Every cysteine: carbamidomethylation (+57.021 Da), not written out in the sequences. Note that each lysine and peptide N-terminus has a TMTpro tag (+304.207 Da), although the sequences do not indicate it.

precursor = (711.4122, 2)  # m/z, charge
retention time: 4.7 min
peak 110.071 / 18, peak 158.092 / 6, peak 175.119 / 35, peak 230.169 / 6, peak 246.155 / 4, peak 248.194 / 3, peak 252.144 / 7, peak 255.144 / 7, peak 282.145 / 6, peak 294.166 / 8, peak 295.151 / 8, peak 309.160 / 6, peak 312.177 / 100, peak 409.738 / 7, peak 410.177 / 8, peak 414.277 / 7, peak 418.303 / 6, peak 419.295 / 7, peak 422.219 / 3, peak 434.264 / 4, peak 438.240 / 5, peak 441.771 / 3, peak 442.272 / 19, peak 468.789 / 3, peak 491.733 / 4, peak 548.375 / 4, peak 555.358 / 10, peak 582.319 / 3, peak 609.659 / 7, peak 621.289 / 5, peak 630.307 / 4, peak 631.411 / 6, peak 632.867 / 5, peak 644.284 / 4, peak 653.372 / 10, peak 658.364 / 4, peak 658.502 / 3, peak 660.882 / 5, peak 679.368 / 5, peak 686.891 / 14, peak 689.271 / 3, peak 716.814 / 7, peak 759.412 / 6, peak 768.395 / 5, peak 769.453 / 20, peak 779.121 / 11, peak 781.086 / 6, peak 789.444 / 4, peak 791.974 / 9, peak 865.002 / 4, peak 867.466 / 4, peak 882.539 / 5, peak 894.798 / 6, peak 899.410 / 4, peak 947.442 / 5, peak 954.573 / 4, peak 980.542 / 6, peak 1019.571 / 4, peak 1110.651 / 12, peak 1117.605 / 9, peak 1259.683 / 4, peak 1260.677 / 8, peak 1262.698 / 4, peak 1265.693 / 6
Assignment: HLVDLLDHR
Posterior probability: 99%
Next best: none found
Mass error: -0.9 ppm | Explained intensity: 53% | Backbone bonds with an ion: 7 of 8 | Measured neutral mass: 1420.810 Da
Peak identities: 175.12: y1 +R; 312.18: y2 +H; 653.37: y5 +LLD; 768.40: y6 +D; 867.47: y7 +V; 980.54: y8 +L; 442.27: b1 +H; 555.36: b2 +L; 769.45: b4 +VD; 882.54: b5 +L; 441.77: b5++; 1110.65: b7 +LD; 158.09: y1-NH3; 294.17: y2-H2O; 295.15: y2-NH3; 410.18: y3-NH3; 414.28: a1; 110.07: immonium H

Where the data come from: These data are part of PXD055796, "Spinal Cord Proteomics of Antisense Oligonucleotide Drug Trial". Organism of origin: Homo sapiens. Sample conditions: run type: fraction series; material: spinal cord tissue; extract: high-pH reversed-phase peptide fraction; fraction: 87. Digestion: trypsin. Instrument used: Orbitrap Astral. Fragmentation used: HCD.